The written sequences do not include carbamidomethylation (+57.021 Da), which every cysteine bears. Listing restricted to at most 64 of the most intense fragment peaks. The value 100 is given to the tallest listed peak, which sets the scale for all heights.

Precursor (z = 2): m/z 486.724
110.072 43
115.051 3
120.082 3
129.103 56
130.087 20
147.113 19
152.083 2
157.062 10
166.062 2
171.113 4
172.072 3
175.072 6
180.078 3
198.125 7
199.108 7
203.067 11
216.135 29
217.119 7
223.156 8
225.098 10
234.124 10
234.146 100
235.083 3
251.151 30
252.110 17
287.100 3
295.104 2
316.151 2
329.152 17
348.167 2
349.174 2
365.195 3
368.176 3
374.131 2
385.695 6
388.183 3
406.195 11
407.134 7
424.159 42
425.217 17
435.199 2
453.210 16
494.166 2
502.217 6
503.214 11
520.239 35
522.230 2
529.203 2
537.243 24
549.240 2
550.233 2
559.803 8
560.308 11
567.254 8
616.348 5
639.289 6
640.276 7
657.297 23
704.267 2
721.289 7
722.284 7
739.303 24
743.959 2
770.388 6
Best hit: SDLHNGDSK
How sure: secure
Not ruled out: -
Matched intensity: 81%; Precursor neutral mass: 971.433 Da; Order not fixed by the main ion series: S1-D2
Identified fragments:
110.07	imm H
129.10	y1-H2O
130.09	y1-NH3
147.11	y1
172.07	internal NG
175.07	a2
203.07	b2
216.14	y2-H2O
217.12	y2-NH3
223.16	internal LH-CO
234.15	y2
251.15	internal LH
252.11	y5-NH3^2+
287.10	internal NGD
316.15	b3
329.15	y6^2+
349.17	y3
365.20	internal LHN
374.13	internal NGDS
385.70	y7^2+
388.18	y4-H2O
406.20	y4
424.16	internal HNGD
425.22	a4
435.20	b4-H2O
453.21	b4
503.21	y5-NH3
520.24	y5
549.24	b5-H2O
550.23	b5-NH3
567.25	b5
639.29	y6-H2O
640.28	y6-NH3
657.30	y6
721.29	b7-H2O
722.28	b7-NH3
739.30	b7
770.39	y7

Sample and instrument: Sample source (organism): Homo sapiens. Acquired with HCD fragmentation.